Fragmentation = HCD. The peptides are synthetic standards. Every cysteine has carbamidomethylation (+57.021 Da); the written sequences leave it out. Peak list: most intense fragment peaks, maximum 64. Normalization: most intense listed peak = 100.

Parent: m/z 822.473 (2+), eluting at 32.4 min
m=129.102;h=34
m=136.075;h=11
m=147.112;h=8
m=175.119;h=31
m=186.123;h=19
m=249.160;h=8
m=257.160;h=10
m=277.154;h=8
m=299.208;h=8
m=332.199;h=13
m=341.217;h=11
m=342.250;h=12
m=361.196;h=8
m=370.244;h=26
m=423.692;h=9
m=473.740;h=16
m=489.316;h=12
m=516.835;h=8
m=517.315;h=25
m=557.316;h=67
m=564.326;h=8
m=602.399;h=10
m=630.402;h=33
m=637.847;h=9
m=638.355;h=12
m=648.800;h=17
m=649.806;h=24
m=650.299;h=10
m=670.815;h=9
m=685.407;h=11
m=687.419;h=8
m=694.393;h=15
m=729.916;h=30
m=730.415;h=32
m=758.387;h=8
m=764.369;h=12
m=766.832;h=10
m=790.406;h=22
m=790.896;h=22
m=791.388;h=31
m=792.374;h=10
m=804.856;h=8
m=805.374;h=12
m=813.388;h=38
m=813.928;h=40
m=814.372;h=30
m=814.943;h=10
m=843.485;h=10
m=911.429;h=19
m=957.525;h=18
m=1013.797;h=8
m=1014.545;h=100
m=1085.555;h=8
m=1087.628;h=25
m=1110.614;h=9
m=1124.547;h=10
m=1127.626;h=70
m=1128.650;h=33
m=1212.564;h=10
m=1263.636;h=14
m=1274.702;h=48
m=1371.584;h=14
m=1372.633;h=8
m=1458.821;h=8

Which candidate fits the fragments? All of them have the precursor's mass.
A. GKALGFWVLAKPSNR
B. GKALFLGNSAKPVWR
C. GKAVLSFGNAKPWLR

Which one? B, GKALFLGNSAKPVWR. Number of matched b and y ions: 9 for A, 21 for B and 6 for C.

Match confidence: very strong
Assigned peaks: 175.119 -> y1, 186.123 -> b2, 257.160 -> b3, 332.199 -> internal-ALF, 342.250 -> a4, 361.196 -> y2, 370.244 -> b4, 489.316 -> a5, 517.315 -> b5, 557.316 -> y4, 564.326 -> y10²⁺, 602.399 -> a6, 630.402 -> b6, 637.847 -> y11²⁺, 638.355 -> y11²⁺ isotope, 685.407 -> y5, 687.419 -> b7, 694.393 -> y12²⁺, 729.916 -> y13²⁺, 730.415 -> y13²⁺ isotope, 843.485 -> y7, 957.525 -> y8, 1014.545 -> y9, 1087.628 -> b11, 1110.614 -> y10-NH3, 1127.626 -> y10, 1274.702 -> y11, 1458.821 -> y13